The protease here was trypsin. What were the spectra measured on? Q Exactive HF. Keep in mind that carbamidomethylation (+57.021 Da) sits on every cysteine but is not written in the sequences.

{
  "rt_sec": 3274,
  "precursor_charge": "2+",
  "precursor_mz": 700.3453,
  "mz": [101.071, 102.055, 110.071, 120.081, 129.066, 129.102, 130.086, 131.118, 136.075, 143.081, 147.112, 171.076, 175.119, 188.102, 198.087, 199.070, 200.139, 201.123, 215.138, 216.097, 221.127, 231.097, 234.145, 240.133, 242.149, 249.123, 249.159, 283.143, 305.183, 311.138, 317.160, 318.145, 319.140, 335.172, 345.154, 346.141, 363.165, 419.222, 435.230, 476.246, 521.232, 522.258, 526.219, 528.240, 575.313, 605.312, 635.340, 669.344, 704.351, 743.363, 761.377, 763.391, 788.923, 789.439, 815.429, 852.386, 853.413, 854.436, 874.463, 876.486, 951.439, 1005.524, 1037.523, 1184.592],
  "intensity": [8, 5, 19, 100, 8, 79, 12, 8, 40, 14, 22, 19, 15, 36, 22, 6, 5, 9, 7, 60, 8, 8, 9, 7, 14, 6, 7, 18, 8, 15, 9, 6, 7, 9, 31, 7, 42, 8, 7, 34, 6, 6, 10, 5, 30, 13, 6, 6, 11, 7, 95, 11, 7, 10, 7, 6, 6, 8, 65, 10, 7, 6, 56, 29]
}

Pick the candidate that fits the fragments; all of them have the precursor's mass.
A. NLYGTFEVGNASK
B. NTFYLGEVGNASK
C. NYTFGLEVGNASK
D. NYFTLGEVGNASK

B, NTFYLGEVGNASK. How many b and y ions match? 7 for A, 13 for B, 8 for C and 9 for D.

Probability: 0.99
What each peak is: E immonium at 102.055, F immonium at 120.081, y1-H2O at 129.102, y1-NH3 at 130.086, Y immonium at 136.075, y1 at 147.112, a2 at 188.102, b2-H2O at 198.087, b2-NH3 at 199.070, b2 at 216.097, int(TF-CO) at 221.127, y2 at 234.145, int(TF) at 249.123, int(FY-CO) at 283.143, y3 at 305.183, int(FY) at 311.138, a3 at 335.172, b3-H2O at 345.154, b3-NH3 at 346.141, b3 at 363.165, y4 at 419.222, y5 at 476.246, y6 at 575.313, y7 at 704.351, y8-H2O at 743.363, y8 at 761.377, y9 at 874.463, y10 at 1037.523, y11 at 1184.592